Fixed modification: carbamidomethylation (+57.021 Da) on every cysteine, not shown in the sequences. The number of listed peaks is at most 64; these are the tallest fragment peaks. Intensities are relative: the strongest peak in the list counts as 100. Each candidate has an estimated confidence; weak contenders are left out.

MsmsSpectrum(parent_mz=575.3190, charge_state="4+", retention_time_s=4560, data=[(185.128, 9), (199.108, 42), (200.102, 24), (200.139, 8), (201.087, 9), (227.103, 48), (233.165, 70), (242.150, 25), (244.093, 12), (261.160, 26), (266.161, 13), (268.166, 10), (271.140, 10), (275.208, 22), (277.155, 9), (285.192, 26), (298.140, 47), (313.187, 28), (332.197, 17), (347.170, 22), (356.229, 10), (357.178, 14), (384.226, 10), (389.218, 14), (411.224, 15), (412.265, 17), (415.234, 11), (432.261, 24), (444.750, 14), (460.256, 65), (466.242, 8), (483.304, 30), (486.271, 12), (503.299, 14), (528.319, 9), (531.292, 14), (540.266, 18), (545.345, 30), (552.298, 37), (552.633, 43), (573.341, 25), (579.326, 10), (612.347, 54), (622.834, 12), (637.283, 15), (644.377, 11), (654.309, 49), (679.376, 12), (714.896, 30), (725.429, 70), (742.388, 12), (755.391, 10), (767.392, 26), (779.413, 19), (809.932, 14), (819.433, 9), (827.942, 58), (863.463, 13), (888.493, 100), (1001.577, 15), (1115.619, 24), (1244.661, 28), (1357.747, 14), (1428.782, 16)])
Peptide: FIAAGIAPEALENIYIEAHKK
Confidence in the match: 99%
Also possible: none
Calculated monoisotopic mass: 2297.2420 Da | Backbone bonds with an ion: 17 of 20 | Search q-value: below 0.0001 | Source protein: 60S ribosomal protein L5, putative (EHI_006860, C4LU56) | Residues: 222-242
Explained peaks: 185.13: int IA, 199.11: int PE-CO, 200.10: int AAG, 201.09: int EA, 227.10: int PE, 233.17: a2, 242.15: int AGI, 244.09: int EN, 261.16: b2, 266.16: int HK, 275.21: y2, 277.16: int IY, 298.14: int APE, 313.19: int IAAG, 332.20: b3, 357.18: int LEN, 411.22: int IAPE, 412.27: y3, 432.26: a5, 444.75: y7++, 460.26: b5, 466.24: int EAHK, 483.30: y4, 540.27: int PEALE, 545.35: a6, 552.30: y14+++, 552.63: y14+++ isotope, 573.34: b6, 612.35: y5, 622.83: y10++, 644.38: b7, 654.31: int PEALEN, 679.38: y11++, 714.90: y12++, 725.43: y6, 779.41: y13++, 819.43: y14-NH3++, 827.94: y14++, 863.46: y15++, 888.49: y7, 1001.58: y8, 1115.62: y9, 1244.66: y10, 1357.75: y11, 1428.78: y12

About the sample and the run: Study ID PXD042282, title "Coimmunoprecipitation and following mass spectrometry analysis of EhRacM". The origin of the sample is Entamoeba histolytica HM-1:IMSS. The sample: strain: HM-1:IMSS; material: trophozoites; genotype: empty vector (pEhEx-HA mock); treatment: DSP crosslinking; medium: BIS medium; extract: anti-HA co-immunoprecipitation eluate. Digest: trypsin. Run on Orbitrap Fusion Lumos.